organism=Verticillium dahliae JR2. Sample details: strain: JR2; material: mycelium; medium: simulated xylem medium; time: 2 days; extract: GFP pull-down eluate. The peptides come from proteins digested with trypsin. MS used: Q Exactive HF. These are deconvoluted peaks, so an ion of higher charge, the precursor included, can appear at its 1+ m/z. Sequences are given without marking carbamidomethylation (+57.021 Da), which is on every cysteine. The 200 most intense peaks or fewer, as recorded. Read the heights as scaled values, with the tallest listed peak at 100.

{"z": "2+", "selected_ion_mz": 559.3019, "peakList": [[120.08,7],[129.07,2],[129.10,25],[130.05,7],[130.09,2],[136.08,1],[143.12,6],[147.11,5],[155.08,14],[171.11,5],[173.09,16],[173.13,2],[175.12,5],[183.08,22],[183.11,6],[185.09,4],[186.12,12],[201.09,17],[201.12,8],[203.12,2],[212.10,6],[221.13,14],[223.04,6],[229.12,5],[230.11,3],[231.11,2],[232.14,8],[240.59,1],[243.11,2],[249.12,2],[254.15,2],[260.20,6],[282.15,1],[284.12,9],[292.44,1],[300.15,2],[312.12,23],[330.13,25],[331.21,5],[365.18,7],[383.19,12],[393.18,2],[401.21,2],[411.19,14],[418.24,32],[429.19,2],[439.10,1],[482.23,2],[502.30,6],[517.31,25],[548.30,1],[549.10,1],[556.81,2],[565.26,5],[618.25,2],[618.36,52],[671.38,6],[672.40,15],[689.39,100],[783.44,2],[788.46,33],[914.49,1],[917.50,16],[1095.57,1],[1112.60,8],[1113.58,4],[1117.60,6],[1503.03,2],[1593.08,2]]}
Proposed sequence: EAEVATVSVGR - 0.90
Modified residues: none | Elemental formula: C46H80N14O18 | Calculated monoisotopic mass: 1116.5775 Da | Precursor mass error: +10.5 ppm | Backbone bonds with an ion: 9 of 10 | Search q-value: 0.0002 | Order not shown by the fragments: E1-A2
Fragment annotation: internal VA-CO 143.12, internal VA 171.11, a2+ 173.09, internal TV-CO 173.13, y1+ 175.12, b2-H2O+ 183.08, internal TV-H2O 183.11, b2+ 201.09, internal TV 201.12, internal EV 229.12, y2+ 232.14, internal AEV-H2O 282.15, internal AEV 300.15, b3-H2O+ 312.12, b3+ 330.13, y3+ 331.21, y4-NH3+ 401.21, b4-H2O+ 411.19, y4+ 418.24, b4+ 429.19, b5-H2O+ 482.23, y5+ 517.31, y6+ 618.36, y7-H2O+ 671.38, y7+ 689.39, y8+ 788.46, y9+ 917.50